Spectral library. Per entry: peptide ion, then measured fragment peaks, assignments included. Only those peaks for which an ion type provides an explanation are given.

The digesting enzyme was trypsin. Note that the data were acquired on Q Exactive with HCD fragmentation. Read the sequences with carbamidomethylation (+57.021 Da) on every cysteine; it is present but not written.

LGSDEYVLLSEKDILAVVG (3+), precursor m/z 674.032
143.117 8 a2
171.112 8 b2
171.148 13 internal VV-28
175.107 100 y2
185.127 7 internal LA
199.144 13 internal VV
199.179 7 internal LL-28
201.122 9 internal LS
227.174 8 internal LL
342.201 8 internal DIL
373.171 13 b4
460.202 7 internal SEKD
484.202 7 b5-18
502.211 11 b5
647.266 7 b6-18
665.272 21 b6
716.352 9 b13-18^2
725.355 47 b13^2
736.345 14 a7
746.330 16 b7-18
764.343 45 b7
772.895 8 b14-18^2
781.899 26 b14^2
849.430 8 a8
859.411 11 b8-18
873.956 8 b16^2
877.426 44 b8
972.498 8 b9-18
990.508 26 b9
1449.706 18 b13
1562.778 13 b14
1746.913 10 b16
Est. probability: 98%

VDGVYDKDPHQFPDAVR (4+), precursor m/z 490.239
136.075 21 imm Y
175.118 19 y1
187.107 17 a2
207.124 10 internal PH-28
215.102 16 b2
235.118 69 internal PH
244.128 16 a3
266.124 6 internal HQ
272.123 23 b3
279.155 12 y5^2
345.223 30 y3
359.154 6 internal DKD
363.175 16 internal PHQ
407.192 6 internal YDK
407.713 5 y7-18^2
435.186 5 internal DGVY
460.249 13 y4
485.246 40 y8^2
510.247 8 internal PHQF
522.218 29 internal YDKD
524.767 7 y9-18^2
525.262 12 y9-17^2
533.773 100 y9^2
557.302 59 y5
655.332 6 y11^2
655.835 6 y11^2 M+1
704.369 46 y6
712.847 9 y12^2
722.327 4 internal PHQFPD
814.417 6 y7-18
815.405 13 y7-17
832.427 59 y7
892.397 4 b8
969.485 4 y8
1066.539 8 y9
Est. probability: 99%

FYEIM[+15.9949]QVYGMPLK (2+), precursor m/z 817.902
120.081 49 imm F
129.102 11 y1-18
130.086 8 y1-17
136.075 46 imm Y
147.112 21 y1
183.148 8 internal PL-28
211.143 8 internal PL
228.134 5 internal QV
260.196 8 y2
261.125 6 internal IM[+15.9949]
276.100 6 internal M[+15.9949]Q
283.143 100 a2
293.112 13 internal YE
311.138 59 b2
357.248 87 y3
389.182 5 internal IM[+15.9949]Q
440.180 54 b3
488.292 16 y4
525.268 6 a4
541.770 5 y9^2
545.309 31 y5
553.263 6 b4
598.314 7 y10^2
708.372 52 y6
785.898 5 p-64^2
807.440 24 y7
918.474 10 y8-17
927.425 7 b7
935.498 28 y8
1018.535 23 y9-64
1082.532 41 y9
1131.625 16 y10-64
1195.617 25 y10
1260.668 14 y11-64
1306.649 6 y11-18
1307.634 6 y11-17
1324.657 24 y11
Est. probability: 99%

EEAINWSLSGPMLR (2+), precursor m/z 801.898
157.133 11 internal AI-28
175.118 20 y1
185.128 8 internal AI
228.133 30 internal IN
231.097 9 a2
241.081 10 b2-18
259.091 24 b2
299.170 22 internal AIN
301.129 7 internal NW
312.117 26 b3-18
330.128 55 b3
415.217 9 a4
425.200 11 b4-18
443.212 9 b4
516.295 15 y4
573.317 36 y5
660.348 62 y6
725.321 8 b6-18
726.311 8 b6-17
773.431 35 y7
793.382 11 p-17^2
860.462 100 y8
1046.542 51 y9
1143.555 8 y10-17
1160.583 86 y10
1273.666 15 y11
1344.704 8 y12
Est. probability: 99%

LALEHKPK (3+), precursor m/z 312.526
70.066 6 imm P
74.061 7 y1^2
84.045 8 imm E-18
84.081 19 imm K-17
86.097 100 imm L/I
102.055 3 imm E
110.071 7 imm H
129.102 24 y1-18
130.086 7 y1-17
147.112 13 y1
157.133 35 a2
185.128 15 b2
226.153 4 y2-18
244.165 8 y2
249.097 4 internal EH-18
255.162 4 y4^2
266.160 9 internal HK
267.108 4 internal EH
310.678 6 y5-18^2
319.684 3 y5^2
372.259 5 y3
376.225 14 y6^2
377.192 3 internal EHK-18
395.202 4 internal EHK
402.738 8 y7-18^2
411.743 27 y7^2
509.320 6 y4
620.345 3 y5-18
638.358 11 y5
Est. probability: 99%

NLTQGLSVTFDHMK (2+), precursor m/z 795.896
120.081 22 imm F
129.102 27 y1-18
147.112 18 y1
200.138 100 a2
228.133 84 b2
282.183 17 internal LSV-18
287.135 16 internal TQG
300.190 16 internal LSV
311.170 31 b3-18
329.181 29 b3
415.210 35 y3
514.261 13 b5
530.237 16 y4
610.311 28 b6-17
623.298 14 y11-17^2
673.331 18 y12-18^2
677.305 19 y5
682.337 41 y12^2
778.353 51 y6
877.421 26 y7
964.452 77 y8
1077.538 26 y9
1134.558 99 y10
1245.587 30 y11-17
1262.615 28 y11
1363.664 43 y12
Est. probability: 99%